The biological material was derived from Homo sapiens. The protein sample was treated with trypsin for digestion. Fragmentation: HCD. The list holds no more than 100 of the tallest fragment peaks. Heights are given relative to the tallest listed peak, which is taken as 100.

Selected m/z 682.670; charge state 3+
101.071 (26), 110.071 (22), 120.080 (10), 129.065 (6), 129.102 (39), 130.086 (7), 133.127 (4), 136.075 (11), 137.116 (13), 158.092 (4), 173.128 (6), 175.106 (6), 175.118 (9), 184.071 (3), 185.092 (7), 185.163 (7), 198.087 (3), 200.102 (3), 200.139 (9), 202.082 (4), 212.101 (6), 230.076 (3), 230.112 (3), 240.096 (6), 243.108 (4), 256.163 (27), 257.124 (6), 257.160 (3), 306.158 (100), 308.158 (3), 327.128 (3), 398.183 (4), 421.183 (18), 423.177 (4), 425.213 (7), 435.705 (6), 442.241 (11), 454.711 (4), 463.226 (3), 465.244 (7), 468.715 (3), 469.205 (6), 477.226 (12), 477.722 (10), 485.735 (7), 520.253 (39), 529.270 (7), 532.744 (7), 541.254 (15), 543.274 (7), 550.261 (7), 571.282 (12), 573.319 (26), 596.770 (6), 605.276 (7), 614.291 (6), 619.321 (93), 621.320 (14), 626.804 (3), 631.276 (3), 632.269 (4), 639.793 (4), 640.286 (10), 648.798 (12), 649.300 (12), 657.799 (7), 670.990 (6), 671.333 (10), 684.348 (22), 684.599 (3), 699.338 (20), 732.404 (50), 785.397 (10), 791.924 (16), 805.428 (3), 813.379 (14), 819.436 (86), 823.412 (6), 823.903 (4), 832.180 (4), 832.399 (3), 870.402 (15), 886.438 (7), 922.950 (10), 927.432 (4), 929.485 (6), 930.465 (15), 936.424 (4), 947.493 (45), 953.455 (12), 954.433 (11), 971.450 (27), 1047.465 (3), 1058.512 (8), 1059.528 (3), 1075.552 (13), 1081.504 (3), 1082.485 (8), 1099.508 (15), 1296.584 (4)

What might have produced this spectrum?
  KAGGQEQNGTQQSIVVDMR (0.99)

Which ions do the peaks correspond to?
101.071 is imm Q, 120.080 is b3-H2O^2, 129.065 is int(AG), 158.092 is y1-NH3, 175.118 is y1, 200.139 is b2, 212.101 is int(TQ-H2O), 230.112 is int(TQ), 243.108 is int(QN), 257.124 is int(QQ), 257.160 is b3, 306.158 is y2, 421.183 is y3, 425.213 is b5-NH3, 435.705 is b9^2, 442.241 is b5, 465.244 is y8-H2O^2, 477.226 is b10-H2O^2, 520.253 is y4, 529.270 is y9-H2O^2, 541.254 is b11-H2O^2, 550.261 is b11^2, 571.282 is b6, 605.276 is b12-H2O^2, 614.291 is b12^2, 619.321 is y5, 648.798 is b13-H2O^2, 649.300 is b13-H2O^2 M+1, 657.799 is b13^2, 699.338 is b7, 732.404 is y6, 813.379 is b8, 819.436 is y7, 870.402 is b9, 927.432 is b18-H2O^2, 929.485 is y8-H2O, 930.465 is y8-NH3, 947.493 is y8, 971.450 is b10, 1075.552 is y9, 1081.504 is b11-H2O, 1082.485 is b11-NH3, 1099.508 is b11, 1296.584 is b13-H2O

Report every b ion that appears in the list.
b2, b3, b5, b6, b7, b8, b9, b10, b11, b12 and b13.

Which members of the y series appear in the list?
y1, y2, y3, y4, y5, y6, y7, y8 and y9.